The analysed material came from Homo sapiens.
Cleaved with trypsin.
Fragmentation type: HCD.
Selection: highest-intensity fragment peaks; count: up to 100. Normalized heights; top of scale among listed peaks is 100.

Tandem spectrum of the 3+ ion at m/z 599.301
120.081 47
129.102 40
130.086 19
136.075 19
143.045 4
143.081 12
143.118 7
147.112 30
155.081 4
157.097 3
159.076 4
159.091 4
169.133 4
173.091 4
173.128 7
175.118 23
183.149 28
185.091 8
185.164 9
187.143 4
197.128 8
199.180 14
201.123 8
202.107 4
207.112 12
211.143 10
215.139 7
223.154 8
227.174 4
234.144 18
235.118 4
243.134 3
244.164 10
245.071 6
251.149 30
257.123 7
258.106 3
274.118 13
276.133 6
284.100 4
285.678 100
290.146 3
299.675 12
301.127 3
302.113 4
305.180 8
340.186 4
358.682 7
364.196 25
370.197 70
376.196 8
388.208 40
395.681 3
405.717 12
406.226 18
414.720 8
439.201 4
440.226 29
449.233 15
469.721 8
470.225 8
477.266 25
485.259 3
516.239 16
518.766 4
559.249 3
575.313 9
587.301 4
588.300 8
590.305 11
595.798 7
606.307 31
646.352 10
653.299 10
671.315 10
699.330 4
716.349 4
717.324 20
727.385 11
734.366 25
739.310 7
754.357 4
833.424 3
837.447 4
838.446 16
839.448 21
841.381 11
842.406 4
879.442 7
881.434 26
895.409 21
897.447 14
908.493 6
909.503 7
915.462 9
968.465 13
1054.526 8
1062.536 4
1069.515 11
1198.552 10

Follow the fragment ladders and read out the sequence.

The precursor at m/z 599.301 with charge 3+ has a neutral mass of 1794.881 Da.

y-ion series, C-terminus onward, starting at 19.018 (water plus a proton):
y1 147.112: +128.094 = K
y2 234.144: +87.032 = S
y3 305.180: +71.036 = A
y4 406.226: +101.046 = T
y5 477.266: +71.040 = A
y6 606.307: +129.041 = E
y7 734.366: +128.059 = Q
y8 881.434: +147.068 = F
y9 968.465: +87.031 = S
y10 1069.515: +101.050 = T
y11 1198.552: +129.037 = perhaps E
Difference between MH+ and the last y ion: 597.34 = a gap, not read here

b fragments, read from the N-terminus, starting with one proton (1.007):
b2 251.149: +250.142 = a gap that may be H + L/I (this step gives no order)
b3 388.208: +137.059 = H
b4 485.259: +97.051 = P
b6 727.385: +242.126 = a gap that may be E + L/I, or K + N (this step gives no order)
b8 915.462: +188.077 = a gap that may be G + M, or S + T (this step gives no order)
b9 1062.536: +147.074 = F

From b 485.259, y 1198.552 and the neutral mass: 113.08 = L/I

Sequence with mass gaps: {250.142}HPL{129.037}TSFQEATASK. I and L are not distinguished.

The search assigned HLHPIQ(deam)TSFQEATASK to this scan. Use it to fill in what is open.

- HL: calculated 250.143, observed 250.142
- Q(deam): calculated 129.043, observed 129.037
Total: 1794.890 Da calculated, 1794.881 Da from the precursor.

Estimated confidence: very high
Peaks accounted for: 147.11 y1+, 234.14 y2+, 305.18 y3+, 406.23 y4+, 477.27 y5+, 606.31 y6+, 734.37 y7+, 881.43 y8+, 968.47 y9+, 1069.52 y10+, 1198.55 y11+, 251.15 b2+, 388.21 b3+, 485.26 b4+, 243.13 b4++, 299.68 b5++, 727.39 b6+, 364.20 b6++, 414.72 b7++, 915.46 b8+, 1062.54 b9+, 595.80 b10++, 129.10 y1-H2O+, 130.09 y1-NH3+, 588.30 y6-H2O+, 716.35 y7-H2O+, 358.68 y7-H2O++, 370.20 b3-H2O+, 405.72 b7-H2O++, 897.45 b8-H2O+, 449.23 b8-H2O++, 223.15 a2+, 155.08 AT-H2O internal, 159.08 AS internal, 173.09 AT internal, 183.15 PI-CO internal, 211.14 PI internal, 235.12 HP internal, 258.11 QE internal, 276.13 FQ internal, 340.19 PIQ(deam) internal, 120.08 F immonium